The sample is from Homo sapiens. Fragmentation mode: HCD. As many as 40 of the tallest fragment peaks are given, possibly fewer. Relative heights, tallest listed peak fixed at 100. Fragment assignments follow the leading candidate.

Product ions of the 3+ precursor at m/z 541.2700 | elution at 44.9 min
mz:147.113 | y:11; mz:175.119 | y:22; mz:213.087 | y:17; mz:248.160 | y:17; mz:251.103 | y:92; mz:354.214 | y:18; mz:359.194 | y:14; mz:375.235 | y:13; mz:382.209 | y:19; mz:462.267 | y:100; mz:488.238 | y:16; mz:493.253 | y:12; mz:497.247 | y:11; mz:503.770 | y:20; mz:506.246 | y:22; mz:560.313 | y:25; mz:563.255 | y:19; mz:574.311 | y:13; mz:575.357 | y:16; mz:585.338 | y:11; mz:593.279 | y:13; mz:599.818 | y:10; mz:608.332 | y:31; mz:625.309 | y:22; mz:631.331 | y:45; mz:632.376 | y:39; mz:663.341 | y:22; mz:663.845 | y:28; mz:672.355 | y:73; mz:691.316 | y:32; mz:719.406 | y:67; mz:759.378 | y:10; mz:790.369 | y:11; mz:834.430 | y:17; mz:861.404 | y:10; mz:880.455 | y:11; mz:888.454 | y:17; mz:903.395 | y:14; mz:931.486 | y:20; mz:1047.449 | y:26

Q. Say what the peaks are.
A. y1+ at 175.119; int PD at 213.087; a2+ at 251.103; y3+ at 375.235; y4+ at 462.267; int RQPD at 497.247; b4+ at 563.255; y5+ at 575.357; y11-NH3++ at 599.818; y11++ at 608.332; y6+ at 632.376; y12-NH3++ at 663.845; y12++ at 672.355; b5+ at 691.316; y7+ at 719.406; y8+ at 834.430; b7+ at 903.395; y9+ at 931.486; b9+ at 1047.449

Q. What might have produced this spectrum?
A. DYQRQPDSGISSIR
Confidence: 99%
Alternatives: none